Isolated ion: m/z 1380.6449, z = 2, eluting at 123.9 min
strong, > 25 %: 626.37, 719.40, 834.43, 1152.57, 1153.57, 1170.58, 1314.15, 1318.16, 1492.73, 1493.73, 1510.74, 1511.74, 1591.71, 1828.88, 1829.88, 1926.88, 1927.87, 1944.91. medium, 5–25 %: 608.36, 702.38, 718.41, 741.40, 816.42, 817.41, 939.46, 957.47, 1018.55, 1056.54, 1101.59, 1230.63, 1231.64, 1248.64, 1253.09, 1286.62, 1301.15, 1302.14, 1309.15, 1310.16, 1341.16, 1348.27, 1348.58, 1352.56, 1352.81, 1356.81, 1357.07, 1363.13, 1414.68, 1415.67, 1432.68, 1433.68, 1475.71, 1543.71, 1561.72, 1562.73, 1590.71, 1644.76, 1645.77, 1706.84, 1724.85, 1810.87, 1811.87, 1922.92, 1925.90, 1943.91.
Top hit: [TMT6plex]-RAFDDAIT[Phospho]EFDNVSEDSYK[TMT6plex], 99%
Calculated mass: 2759.2733 Da | Matched intensity: 59% | Backbone bonds with an ion: 10 of 18 | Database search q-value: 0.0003 | Protein: 14-3-3 protein I (14-3-3I, C0H4V6) | Protein positions: 209-227 | Residues whose order the peaks leave open: R1-D4, A6-I7, F10-D11, S14-E15, S17-K19
What each peak is: 608.36 = y3-H2O, 626.37 = y3, 702.38 = b4-NH3, 719.40 = b4, 741.40 = y4, 816.42 = b5-H2O, 817.41 = b5-NH3, 834.43 = b5, 939.46 = y6-H2O, 957.47 = y6, 1018.55 = b7, 1056.54 = y7, 1101.59 = b8-H3PO4, 1152.57 = y8-H2O, 1153.57 = y8-H2O M+1, 1170.58 = y8, 1230.63 = b9-H3PO4, 1231.64 = b9-H3PO4 M+1, 1414.68 = y10-H2O, 1415.67 = y10-H2O M+1, 1432.68 = y10, 1433.68 = y10 M+1, 1492.73 = b11-H3PO4, 1493.73 = b11-H3PO4 M+1, 1543.71 = y11-H2O, 1561.72 = y11, 1562.73 = y11 M+1, 1590.71 = b11, 1591.71 = b11 M+1, 1644.76 = y12-H3PO4, 1645.77 = y12-H3PO4 M+1, 1828.88 = y14-H3PO4, 1943.91 = y15-H3PO4

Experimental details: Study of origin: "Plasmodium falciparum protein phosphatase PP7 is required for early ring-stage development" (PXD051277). The specimen is from Plasmodium falciparum 3D7. Conditions of this sample: strain: 3D7 DiCre PP7-HA:loxP; material: schizonts (saponin-lysed parasite pellet); medium: RPMI 1640 with Albumax II in human erythrocytes; extract: SMOAC phosphopeptide enrichment, basic reversed-phase fractionation; tmt channels: vehicle (DMSO) vs rapamycin-induced PP7 disruption, 5 each; fraction: fraction 4. The enzyme used for digestion was trypsin. Run on Orbitrap Eclipse, fragmented with CID.